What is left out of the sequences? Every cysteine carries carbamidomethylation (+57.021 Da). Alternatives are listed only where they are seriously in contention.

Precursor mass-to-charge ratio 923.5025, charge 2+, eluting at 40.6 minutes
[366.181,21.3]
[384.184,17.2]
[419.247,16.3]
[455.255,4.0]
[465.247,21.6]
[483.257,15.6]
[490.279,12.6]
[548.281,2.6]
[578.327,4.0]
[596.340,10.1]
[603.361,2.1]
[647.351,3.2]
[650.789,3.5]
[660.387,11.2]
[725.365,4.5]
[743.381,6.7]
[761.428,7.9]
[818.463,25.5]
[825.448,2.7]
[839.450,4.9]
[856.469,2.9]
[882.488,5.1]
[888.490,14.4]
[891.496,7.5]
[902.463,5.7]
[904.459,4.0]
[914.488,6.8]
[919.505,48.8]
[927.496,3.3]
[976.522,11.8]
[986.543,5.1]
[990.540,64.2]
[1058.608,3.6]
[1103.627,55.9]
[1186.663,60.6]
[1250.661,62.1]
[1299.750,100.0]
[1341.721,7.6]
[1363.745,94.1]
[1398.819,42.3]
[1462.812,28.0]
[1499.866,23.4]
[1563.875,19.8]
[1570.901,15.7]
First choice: PNATVIM[+15.9949]LATGTGIAPFR - 0.99
Mods: oxidation on M7; Precursor mass error: +4.7 ppm; Explained intensity: 91%; Bonds covered: 13 of 17; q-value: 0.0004; Neutral mass: 1844.990 Da
Marked peaks: 366.181 b4-H2O, 384.184 b4, 419.247 y3, 465.247 b5-H2O, 483.257 b5, 490.279 y4, 578.327 b6-H2O, 596.340 b6, 603.361 y5, 660.387 y6, 725.365 b7-H2O, 743.381 b7, 761.428 y7, 818.463 y8, 856.469 b8, 902.463 y9-NH3, 914.488 p-H2O++, 919.505 y9, 927.496 b9, 990.540 y10, 1103.627 y11, 1186.663 y12-CH4SO, 1250.661 y12, 1299.750 y13-CH4SO, 1363.745 y13, 1398.819 y14-CH4SO, 1462.812 y14, 1499.866 y15-CH4SO, 1563.875 y15, 1570.901 y16-CH4SO

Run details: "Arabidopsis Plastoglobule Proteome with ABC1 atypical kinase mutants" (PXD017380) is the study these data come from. The biological source of the sample is Arabidopsis thaliana. Sample conditions: strain: Col-0; time: 2.5 weeks growth; medium: soil, 16 hour photoperiod. The proteins had been digested by trypsin. Data acquired on Q Exactive.